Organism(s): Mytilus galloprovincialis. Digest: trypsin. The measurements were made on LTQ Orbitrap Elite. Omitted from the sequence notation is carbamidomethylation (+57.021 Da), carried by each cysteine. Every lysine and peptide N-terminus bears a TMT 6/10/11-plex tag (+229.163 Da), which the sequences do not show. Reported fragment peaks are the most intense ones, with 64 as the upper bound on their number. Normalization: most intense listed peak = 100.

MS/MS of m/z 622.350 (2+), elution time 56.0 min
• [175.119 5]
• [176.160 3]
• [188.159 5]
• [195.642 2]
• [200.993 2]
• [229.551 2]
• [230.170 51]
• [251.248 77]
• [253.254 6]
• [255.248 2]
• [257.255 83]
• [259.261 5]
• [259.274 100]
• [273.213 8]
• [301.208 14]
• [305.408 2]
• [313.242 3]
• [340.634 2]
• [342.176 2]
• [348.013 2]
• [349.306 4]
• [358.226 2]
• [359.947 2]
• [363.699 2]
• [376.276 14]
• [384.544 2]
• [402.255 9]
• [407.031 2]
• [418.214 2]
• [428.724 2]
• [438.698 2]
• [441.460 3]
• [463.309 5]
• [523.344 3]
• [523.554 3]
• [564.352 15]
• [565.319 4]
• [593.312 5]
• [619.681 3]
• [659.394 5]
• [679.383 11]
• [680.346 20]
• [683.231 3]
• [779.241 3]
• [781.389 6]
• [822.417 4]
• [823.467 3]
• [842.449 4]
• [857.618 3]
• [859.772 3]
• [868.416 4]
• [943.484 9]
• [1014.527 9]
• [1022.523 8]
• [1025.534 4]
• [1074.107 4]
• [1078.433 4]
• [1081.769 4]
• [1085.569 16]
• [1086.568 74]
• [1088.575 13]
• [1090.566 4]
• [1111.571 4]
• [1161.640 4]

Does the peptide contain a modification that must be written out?
Negative.

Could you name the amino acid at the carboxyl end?
It is lysine (K).

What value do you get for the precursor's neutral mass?
Evaluating 2 × (m/z − 1.00728) gives 1242.685 Da.

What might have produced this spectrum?
ATYDTSK
ID confidence: 0.99

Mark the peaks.
- y1 +K, 376.276
- y2 +S, 463.309
- y3 +T, 564.352
- y4 +D, 679.383
- y5 +Y, 842.449
- y6 +T, 943.484
- b1 +A, 301.208
- b2 +T, 402.255
- b3 +Y, 565.319
- b4 +D, 680.346
- b5 +T, 781.389
- a1, 273.213
- cleaved tag, 230.170